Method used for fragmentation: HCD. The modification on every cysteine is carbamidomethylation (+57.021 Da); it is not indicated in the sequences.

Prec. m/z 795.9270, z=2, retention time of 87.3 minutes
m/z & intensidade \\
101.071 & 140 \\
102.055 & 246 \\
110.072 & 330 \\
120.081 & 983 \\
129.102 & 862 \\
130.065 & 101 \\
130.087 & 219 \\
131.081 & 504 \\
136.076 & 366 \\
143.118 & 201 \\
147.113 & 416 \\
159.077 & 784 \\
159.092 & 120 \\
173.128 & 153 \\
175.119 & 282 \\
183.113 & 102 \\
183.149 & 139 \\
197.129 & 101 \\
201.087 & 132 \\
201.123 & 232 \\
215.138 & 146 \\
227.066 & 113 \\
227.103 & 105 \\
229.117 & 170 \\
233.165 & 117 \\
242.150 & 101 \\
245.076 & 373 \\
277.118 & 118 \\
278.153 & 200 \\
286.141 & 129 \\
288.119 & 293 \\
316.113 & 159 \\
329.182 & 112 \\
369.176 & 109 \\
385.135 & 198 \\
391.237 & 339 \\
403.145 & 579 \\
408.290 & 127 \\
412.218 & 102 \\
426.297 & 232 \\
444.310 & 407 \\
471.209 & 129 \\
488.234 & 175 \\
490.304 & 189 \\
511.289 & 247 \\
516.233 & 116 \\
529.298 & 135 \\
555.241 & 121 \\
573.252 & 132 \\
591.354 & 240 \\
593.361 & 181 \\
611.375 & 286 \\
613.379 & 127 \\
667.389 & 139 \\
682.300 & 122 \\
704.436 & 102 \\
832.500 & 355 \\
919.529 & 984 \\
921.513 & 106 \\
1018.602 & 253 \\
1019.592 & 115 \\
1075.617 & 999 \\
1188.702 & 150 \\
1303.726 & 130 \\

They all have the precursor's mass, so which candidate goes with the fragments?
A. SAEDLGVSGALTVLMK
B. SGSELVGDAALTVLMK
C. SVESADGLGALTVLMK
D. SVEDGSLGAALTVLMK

Pick A, SAEDLGVSGALTVLMK. Counting the matched b and y ions gives 17 for A, 6 for B, 7 for C and 6 for D.

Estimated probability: 0.99
Explained peaks:
mz,ion
1075.62,y11
919.53,y9
129.10,y1-H2O
159.08,b2
403.15,b4
131.08,a2
147.11,y1
245.08,ED internal
832.50,y8
391.24,y3
288.12,b3
1018.60,y10
102.06,immonium E
591.35,y5
201.12,TV internal
130.09,y1-NH3
278.15,y2
385.14,b4-H2O
490.30,y4
488.23,a5
229.12,DL internal
316.11,AED internal
173.13,TV-CO internal
1188.70,y12
215.14,LT internal
201.09,AE internal
573.25,b6
1303.73,y13
286.14,DLG internal
555.24,b6-H2O
516.23,b5
227.07,ED-H2O internal
329.18,SGAL internal
183.11,TV-H2O internal
704.44,y6
197.13,LT-H2O internal
242.15,GAL internal